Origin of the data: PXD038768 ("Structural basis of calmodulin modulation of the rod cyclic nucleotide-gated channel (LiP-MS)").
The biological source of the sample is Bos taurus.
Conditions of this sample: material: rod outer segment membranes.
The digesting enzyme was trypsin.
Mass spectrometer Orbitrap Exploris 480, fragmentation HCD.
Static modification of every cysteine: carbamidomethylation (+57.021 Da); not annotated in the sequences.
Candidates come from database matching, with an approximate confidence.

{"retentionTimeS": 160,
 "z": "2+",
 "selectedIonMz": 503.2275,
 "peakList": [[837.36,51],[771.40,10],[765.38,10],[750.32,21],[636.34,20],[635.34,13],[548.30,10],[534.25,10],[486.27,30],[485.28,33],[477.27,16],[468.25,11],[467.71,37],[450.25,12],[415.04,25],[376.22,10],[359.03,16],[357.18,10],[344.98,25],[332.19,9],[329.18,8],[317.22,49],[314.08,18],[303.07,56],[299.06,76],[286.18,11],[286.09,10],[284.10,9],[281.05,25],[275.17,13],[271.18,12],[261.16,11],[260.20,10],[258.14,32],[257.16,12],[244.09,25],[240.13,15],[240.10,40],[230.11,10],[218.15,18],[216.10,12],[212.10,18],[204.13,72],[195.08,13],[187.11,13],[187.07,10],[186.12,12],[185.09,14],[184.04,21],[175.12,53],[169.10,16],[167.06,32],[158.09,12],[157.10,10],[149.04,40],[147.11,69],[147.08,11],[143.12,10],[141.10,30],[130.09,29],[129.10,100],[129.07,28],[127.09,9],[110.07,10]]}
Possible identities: {"APSSESDANK": "near certain, 99%"}
Calculated mass: 1004.4411 Da
Precursor mass error: -0.6 ppm
Cleavages seen: 7 of 9
Source protein: VPS10 domain-containing receptor SorCS2 (SORCS2, A0A3Q1MCZ0)
Location: 713-722
Species: Bos taurus
Observed mass: 1004.440 Da
Assignments: 147.11 is y1; 261.16 is y2; 332.19 is y3; 534.25 is y5; 750.32 is y7; 837.36 is y8; 467.71 is y9 2+; 169.10 is b2; 129.10 is y1-H2O; 130.09 is y1-NH3; 141.10 is a2